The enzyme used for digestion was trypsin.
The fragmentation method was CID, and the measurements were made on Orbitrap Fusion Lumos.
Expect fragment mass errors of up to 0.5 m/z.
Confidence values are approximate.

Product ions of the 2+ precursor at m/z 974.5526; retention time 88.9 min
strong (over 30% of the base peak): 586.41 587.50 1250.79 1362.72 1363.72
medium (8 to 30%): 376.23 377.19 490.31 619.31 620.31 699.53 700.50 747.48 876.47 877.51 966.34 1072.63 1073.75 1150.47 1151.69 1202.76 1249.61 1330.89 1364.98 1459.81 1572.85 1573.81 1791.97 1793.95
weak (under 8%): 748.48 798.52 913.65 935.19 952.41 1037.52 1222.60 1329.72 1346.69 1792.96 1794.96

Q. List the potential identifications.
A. (+229.16)-FLEQEC(+57.02)NVLPLK(+229.16)
Estimated probability: 0.99
Lower-ranked matches: none in contention

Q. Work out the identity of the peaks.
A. y1 376.23; y3 586.41; y4 699.53; y5 798.52; y7 1072.63; y9 1329.72; b1 377.19; b2 490.31; b3 619.31; b4 747.48; b5 876.47; b7 1150.47; b8 1249.61; b9 1362.72; b10 1459.81; b11 1572.85; y3 iso1 587.50; b3 iso1 620.31

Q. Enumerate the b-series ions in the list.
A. b1, b2, b3, b4, b5, b7, b8, b9, b10 and b11.